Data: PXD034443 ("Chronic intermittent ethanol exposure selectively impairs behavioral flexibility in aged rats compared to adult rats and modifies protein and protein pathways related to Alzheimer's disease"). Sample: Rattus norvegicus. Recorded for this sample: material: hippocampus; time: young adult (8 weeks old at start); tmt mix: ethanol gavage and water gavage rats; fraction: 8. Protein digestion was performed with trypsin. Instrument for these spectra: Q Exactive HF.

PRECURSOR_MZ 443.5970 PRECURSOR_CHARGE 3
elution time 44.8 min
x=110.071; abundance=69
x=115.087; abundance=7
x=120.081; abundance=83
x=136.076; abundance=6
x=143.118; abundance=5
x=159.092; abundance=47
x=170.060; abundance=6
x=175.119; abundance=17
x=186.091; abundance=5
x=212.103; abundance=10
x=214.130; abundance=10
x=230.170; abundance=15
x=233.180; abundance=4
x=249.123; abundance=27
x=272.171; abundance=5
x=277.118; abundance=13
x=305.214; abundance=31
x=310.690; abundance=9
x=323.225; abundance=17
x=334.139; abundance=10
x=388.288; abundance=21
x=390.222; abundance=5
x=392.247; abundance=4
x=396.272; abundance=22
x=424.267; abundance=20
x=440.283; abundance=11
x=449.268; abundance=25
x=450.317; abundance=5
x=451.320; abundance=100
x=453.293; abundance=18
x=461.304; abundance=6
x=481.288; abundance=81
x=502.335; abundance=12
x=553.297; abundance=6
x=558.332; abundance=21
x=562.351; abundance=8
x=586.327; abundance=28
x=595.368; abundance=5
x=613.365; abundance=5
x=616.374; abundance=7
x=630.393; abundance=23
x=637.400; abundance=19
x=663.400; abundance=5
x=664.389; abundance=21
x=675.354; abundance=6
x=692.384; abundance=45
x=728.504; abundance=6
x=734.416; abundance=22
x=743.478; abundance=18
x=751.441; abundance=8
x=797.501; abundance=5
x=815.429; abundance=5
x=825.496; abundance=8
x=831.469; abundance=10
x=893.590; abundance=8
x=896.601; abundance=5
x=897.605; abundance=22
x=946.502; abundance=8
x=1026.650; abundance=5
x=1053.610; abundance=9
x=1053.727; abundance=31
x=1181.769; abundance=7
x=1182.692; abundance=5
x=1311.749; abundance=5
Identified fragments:
- y1, 451.320
- b5, 481.288
- imm(W), 159.092
- b7, 692.384
- whole tag, 305.214
- a4, 396.272
- y3-NH3, 734.416
- y7^2+, 558.332
- a7, 664.389
- b4, 424.267
- y2, 637.400
- a5, 453.293
- b2, 214.130
- y4-NH3, 831.469
- y2-NH3^2+, 310.690
- y3, 751.441
- b7-NH3, 675.354
Ranking:
- RGPLGPNWK[TMTpro] (0.99)
PTMs: a TMTpro tag on K9; Error: +0.5 ppm; Cleavages seen: 6 of 8; Measured neutral mass: 1327.769 Da